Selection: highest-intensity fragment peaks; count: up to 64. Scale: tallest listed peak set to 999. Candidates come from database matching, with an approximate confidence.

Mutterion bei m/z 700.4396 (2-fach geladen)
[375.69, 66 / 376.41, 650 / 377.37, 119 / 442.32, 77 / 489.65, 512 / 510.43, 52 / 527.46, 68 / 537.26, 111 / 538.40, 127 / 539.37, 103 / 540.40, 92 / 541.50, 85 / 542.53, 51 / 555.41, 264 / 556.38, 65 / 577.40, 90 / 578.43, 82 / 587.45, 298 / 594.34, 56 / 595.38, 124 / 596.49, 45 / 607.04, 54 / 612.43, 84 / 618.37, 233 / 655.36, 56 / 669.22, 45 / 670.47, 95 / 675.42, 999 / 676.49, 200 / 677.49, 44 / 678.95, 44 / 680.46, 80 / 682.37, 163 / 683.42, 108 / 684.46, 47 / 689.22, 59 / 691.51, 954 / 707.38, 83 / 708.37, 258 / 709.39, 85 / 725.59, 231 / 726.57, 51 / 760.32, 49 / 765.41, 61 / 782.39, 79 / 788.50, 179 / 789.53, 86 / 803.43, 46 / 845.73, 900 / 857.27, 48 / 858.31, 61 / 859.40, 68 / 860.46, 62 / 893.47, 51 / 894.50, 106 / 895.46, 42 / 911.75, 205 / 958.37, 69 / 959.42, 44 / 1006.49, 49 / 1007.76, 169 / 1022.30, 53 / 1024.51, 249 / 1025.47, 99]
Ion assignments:
376.41: y1
489.65: y2
618.37: y3
675.42: y4
788.50: y5
845.73: y6
587.45: y9²⁺
442.32: b4
555.41: b5
612.43: b6
725.59: b7
911.75: b9
1024.51: b10
538.40: b5-NH3
594.34: b6-H2O
595.38: b6-NH3
707.38: b7-H2O
893.47: b9-H2O
894.50: b9-NH3
1007.76: b10-NH3
527.46: a5
537.26: y8²⁺ or b5-H2O
691.51: precursor-H2O²⁺
377.37: y1 iso1
556.38: b5 iso1
596.49: b6-NH3 iso1
676.49: y4 iso1
726.57: b7 iso1
789.53: y5 iso1
895.46: b9-NH3 iso1
1025.47: b10 iso1
First choice: LLTNLGLGEIK(tmt) (99%)
Calculated mass: 1398.8649 Da | Precursor error: -0.2 ppm | Share of listed intensity explained: 75% | Protein match: Zinc transporter ZIP10 (Slc39a10, Q6P5F6) | Protein positions: 85-95

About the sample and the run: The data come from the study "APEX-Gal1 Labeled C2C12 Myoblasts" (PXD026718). Species of origin: Mus musculus. Sample conditions: strain: C2C12; material: myoblast cells; treatment: APEX-galectin-1 proximity labeling; extract: streptavidin enrichment of biotinylated proteins. The protein sample was treated with trypsin for digestion. The instrument was Orbitrap Fusion, and the fragmentation method was CID. Expect fragment mass errors of up to 0.5 m/z.